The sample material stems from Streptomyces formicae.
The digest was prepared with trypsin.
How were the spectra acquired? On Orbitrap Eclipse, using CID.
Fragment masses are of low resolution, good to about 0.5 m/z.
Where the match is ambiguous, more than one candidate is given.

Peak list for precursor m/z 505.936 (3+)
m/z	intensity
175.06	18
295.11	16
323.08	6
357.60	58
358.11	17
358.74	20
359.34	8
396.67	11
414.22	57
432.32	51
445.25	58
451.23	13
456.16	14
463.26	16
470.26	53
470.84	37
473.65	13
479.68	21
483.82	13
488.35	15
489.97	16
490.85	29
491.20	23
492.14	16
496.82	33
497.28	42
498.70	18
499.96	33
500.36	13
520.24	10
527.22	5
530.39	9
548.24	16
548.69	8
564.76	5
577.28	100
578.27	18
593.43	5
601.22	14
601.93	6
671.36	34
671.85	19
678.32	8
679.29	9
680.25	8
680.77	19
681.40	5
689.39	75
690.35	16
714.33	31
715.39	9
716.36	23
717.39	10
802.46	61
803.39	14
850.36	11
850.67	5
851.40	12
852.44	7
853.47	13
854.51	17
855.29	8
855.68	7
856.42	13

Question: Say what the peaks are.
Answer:
175.06	y(1)
520.24	y(4)
577.28	y(5)
714.33	y(6)
357.60	y(6)^2+
414.22	y(7)^2+
527.22	y(9)^2+
463.26	b(2)
689.39	b(4)
802.46	b(5)
470.26	b(6)^2+
498.70	b(7)^2+
548.24	b(8)^2+
445.25	b(2)-H2O
489.97	b(7)-H2O^2+
671.36	b(10)^2+ or b(4)-H2O
499.96	parent-H2O^3+
578.27	y(5) 13C
690.35	b(4) 13C
715.39	y(6) 13C
803.39	b(5) 13C

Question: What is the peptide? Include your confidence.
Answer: [TMTpro]-GTPELHGVMDR
P(correct): 0.99
Close rivals: nothing close